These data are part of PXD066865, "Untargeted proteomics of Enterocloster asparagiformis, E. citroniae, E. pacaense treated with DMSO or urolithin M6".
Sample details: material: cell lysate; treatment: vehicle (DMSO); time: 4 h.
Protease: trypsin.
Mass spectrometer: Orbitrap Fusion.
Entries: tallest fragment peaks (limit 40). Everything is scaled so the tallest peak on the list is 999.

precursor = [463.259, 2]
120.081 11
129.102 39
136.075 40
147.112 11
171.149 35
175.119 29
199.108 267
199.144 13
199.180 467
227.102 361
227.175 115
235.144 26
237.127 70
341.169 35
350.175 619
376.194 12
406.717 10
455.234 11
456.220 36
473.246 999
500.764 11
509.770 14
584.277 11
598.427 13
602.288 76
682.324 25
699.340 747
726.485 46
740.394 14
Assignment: IIPEPSNR
Estimated probability: 0.99
Other possibilities: n/a
Modified residues: none
Intensity explained: 93%
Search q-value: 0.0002
Source protein: ABC transporter, substrate-binding protein, family 5 (CLOSTASPAR_00787, C0CUY6)
Order taken from the database: S6-N7
Peaks accounted for:
y(4)	473.246
y(6)	699.340
y(6)++	350.175
a(2)	199.180
int(PE)	227.102
int(PE-CO)	199.108
b(2)	227.175
y(5)	602.288
y(4)++	237.127
y(4)-NH3	456.220
y(6)-H2O++	341.169
y(1)	175.119
y(3)	376.194
y(5)-H2O	584.277
y(4)-H2O	455.234
y(7)++	406.717